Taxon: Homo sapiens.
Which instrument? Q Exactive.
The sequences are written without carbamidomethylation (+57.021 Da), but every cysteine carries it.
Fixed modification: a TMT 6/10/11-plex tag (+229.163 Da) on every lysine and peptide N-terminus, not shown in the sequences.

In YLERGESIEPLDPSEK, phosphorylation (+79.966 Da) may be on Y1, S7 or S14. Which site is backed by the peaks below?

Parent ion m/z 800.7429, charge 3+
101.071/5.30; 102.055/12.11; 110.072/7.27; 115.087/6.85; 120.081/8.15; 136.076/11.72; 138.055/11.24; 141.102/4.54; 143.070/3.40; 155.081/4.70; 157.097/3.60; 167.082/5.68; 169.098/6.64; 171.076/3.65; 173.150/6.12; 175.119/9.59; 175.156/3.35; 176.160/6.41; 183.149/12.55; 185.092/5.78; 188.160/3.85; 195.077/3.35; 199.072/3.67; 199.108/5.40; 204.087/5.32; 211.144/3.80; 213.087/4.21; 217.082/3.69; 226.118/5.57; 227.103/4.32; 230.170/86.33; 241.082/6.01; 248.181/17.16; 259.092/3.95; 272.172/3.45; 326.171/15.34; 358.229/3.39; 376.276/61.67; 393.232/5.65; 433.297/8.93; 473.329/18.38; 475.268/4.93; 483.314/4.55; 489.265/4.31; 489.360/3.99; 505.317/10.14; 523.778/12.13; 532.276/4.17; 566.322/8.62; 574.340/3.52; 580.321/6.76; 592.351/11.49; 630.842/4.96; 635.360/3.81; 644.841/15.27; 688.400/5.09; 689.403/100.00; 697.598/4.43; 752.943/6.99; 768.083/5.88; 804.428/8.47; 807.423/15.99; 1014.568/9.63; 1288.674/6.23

The ion evidence from b1 at 393.232, b6++ at 489.265 and b3 at 635.360 matches a modified S7 and not a modification on Y1. y3 at 592.351, y4 at 689.403 and y7 at 1014.568: consistent with S7, not with S14. The position is S7, as in YLERGES(ph)IEPLDPSEK.

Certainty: firm, 99%
Marked peaks:
immonium E: 102.06
immonium Y: 136.08
PS-CO internal: 157.10
PS-H2O internal: 167.08
PL-CO internal: 183.15
PS internal: 185.09
SE-H2O internal: 199.07
EP-CO internal: 199.11
PL internal: 211.14
DP internal: 213.09
SE internal: 217.08
EP internal: 227.10
intact tag: 230.17
PLD internal: 326.17
y1: 376.28
b1: 393.23
b6++: 489.27
y2: 505.32
b7-H3PO4++: 523.78
y3-H2O: 574.34
b8-H3PO4++: 580.32
y3: 592.35
b3: 635.36
b9-H3PO4++: 644.84
y4: 689.40
p-H3PO4+++: 768.08
y5: 804.43
b12-H3PO4++: 807.42
y7: 1014.57
b9-H3PO4: 1288.67